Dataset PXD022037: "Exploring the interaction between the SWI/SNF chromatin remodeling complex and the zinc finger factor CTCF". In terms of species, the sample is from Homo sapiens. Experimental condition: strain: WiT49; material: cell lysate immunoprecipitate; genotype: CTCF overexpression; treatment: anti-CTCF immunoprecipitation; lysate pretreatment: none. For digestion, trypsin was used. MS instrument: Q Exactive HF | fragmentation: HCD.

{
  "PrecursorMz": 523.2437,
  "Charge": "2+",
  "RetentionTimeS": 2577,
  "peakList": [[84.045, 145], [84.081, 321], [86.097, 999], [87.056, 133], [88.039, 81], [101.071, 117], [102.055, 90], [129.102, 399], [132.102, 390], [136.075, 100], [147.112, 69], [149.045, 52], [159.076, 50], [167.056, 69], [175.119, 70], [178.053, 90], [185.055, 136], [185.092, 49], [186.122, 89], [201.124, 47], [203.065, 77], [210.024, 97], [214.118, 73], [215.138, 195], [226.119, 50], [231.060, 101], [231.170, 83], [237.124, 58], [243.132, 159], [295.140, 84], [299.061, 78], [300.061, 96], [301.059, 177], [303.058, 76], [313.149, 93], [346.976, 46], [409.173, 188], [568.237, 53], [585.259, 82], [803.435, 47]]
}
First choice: DDPSQSANVL
Confidence: about even, 40%
Neutral mass: 1044.473 Da
Marked peaks:
y1 132.102
y2 231.170
b2 231.060
a1 88.039
a2 203.065
internal-PSQ-H2O 295.140
internal-PSQ 313.149
internal-PSQSAN 585.259
imm(Q-NH3) 84.045
imm(L/I) 86.097
imm(N) 87.056
imm(Q) 101.071